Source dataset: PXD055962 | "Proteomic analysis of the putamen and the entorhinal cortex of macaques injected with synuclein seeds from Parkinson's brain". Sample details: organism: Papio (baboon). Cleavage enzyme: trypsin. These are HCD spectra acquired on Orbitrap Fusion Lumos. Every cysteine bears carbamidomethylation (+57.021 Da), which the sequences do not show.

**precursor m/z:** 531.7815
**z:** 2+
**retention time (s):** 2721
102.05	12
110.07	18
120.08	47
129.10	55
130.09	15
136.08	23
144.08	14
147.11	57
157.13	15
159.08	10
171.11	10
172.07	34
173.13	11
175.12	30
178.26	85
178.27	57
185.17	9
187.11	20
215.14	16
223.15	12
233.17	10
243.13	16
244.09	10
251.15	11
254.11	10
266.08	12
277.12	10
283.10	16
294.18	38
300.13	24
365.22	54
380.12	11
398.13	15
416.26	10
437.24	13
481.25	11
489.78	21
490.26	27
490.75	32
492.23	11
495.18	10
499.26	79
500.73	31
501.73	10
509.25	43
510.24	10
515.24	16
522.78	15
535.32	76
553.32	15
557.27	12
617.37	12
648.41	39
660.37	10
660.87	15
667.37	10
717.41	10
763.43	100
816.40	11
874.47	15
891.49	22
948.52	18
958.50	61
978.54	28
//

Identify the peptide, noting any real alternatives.
NGQDLGIAFK - 99%

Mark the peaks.
| m/z | ion |
|---|---|
| 120.08 | Imm-F |
| 129.10 | y(1)-H2O |
| 130.09 | y(1)-NH3 |
| 144.08 | a(2) |
| 147.11 | y(1) |
| 172.07 | b(2) |
| 283.10 | b(3)-NH3 |
| 294.18 | y(2) |
| 300.13 | b(3) |
| 365.22 | y(3) |
| 398.13 | b(4)-NH3 |
| 437.24 | y(8)-H2O++ |
| 522.78 | precursor-H2O++ |
| 535.32 | y(5) |
| 648.41 | y(6) |
| 763.43 | y(7) |
| 874.47 | y(8)-NH3 |
| 891.49 | y(8) |
| 948.52 | y(9) |

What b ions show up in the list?
b2 and b3.

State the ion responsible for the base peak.
For m/z 763.43, the assignment is y(7): the last 7 residues (DLGIAFK), charge 1+.